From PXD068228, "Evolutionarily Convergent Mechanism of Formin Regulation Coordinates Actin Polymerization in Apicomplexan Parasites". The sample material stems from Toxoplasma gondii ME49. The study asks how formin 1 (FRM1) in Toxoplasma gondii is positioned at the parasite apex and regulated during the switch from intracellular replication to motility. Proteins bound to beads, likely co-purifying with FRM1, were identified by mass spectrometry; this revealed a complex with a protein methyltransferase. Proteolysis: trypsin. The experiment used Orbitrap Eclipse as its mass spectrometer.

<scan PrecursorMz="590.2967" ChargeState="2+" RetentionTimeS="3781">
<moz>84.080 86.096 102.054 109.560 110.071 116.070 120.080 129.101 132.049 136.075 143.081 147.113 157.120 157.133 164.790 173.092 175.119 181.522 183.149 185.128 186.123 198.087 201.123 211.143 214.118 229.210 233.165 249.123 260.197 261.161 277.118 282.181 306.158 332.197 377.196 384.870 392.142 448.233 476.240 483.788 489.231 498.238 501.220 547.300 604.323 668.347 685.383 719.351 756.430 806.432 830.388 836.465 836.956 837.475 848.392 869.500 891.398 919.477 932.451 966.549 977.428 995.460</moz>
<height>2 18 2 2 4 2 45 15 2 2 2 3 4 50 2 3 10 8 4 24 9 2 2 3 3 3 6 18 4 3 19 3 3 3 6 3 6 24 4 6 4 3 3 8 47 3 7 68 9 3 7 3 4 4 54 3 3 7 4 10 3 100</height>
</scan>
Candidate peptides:
#1 AIFEDGVAAMR (99%)
Modified residues: none
Molecular formula: C51H82N14O16S
Theoretical neutral mass: 1178.5754 Da
Intensity explained: 77%
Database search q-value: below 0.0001
Observed mass: 1178.579 Da
Residues the ladder does not order: A1-I2
Fragment annotation: 175.12 -> y1, 306.16 -> y2, 377.20 -> y3, 448.23 -> y4, 547.30 -> y5, 604.32 -> y6, 719.35 -> y7, 848.39 -> y8, 995.46 -> y9, 498.24 -> y9++, 185.13 -> b2, 332.20 -> b3, 830.39 -> y8-H2O, 489.23 -> y9-H2O++, 157.13 -> a2, 143.08 -> int. AA, 233.17 -> int. IF-CO, 249.12 -> int. FE-CO, 261.16 -> int. IF, 277.12 -> int. FE, 392.14 -> int. FED, 86.10 -> L/I immonium, 102.05 -> E immonium, 120.08 -> F immonium